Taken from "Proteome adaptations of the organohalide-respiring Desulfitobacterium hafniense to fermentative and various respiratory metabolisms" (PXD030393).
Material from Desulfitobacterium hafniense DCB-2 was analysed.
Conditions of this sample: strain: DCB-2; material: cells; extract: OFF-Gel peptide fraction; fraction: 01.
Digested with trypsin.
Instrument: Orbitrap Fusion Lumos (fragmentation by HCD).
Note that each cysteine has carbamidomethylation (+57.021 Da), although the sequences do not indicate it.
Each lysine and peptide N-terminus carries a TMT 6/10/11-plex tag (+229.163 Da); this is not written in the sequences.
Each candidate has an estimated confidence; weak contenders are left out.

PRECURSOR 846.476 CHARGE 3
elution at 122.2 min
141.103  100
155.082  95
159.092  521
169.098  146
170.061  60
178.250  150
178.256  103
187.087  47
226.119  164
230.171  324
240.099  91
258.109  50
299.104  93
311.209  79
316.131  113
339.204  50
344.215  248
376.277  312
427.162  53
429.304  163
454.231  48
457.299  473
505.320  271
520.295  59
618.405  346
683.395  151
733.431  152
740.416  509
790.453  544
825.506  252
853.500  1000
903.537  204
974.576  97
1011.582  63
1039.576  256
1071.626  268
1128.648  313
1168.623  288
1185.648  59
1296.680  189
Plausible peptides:
#1 NLPEGLWEQIGPALGDIEK - 0.99
Elemental formula: C110[13C]8H187N25[15N]2O34 | Monoisotopic mass: 2536.3943 Da | Share of listed intensity explained: 92% | Bonds covered: 17 of 18 | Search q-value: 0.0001 | Protein: Pyruvate, phosphate dikinase (Dhaf_4251, B8FUI7) | Residues: 57-75 | Organism: Desulfitobacterium hafniense | Precursor neutral mass: 2536.406 Da
Annotation:
internal-PA-CO: 141.103
internal-GP: 155.082
imm W: 159.092
internal-PA: 169.098
internal-GPA: 226.119
whole tag: 230.171
internal-EQ-H2O: 240.099
internal-EQ: 258.109
internal-WE: 316.131
internal-IGPA: 339.204
b(1)+: 344.215
y(1)+: 376.277
a(2)+: 429.304
internal-PALGD: 454.231
b(2)+: 457.299
y(2)+: 505.320
y(3)+: 618.405
b(4)+: 683.395
y(4)+: 733.431
b(5)+: 740.416
y(5)+: 790.453
a(6)+: 825.506
b(6)+: 853.500
y(6)+: 903.537
y(7)+: 974.576
a(7)+: 1011.582
b(7)+: 1039.576
y(8)+: 1071.626
y(9)+: 1128.648
b(8)+: 1168.623
b(9)+: 1296.680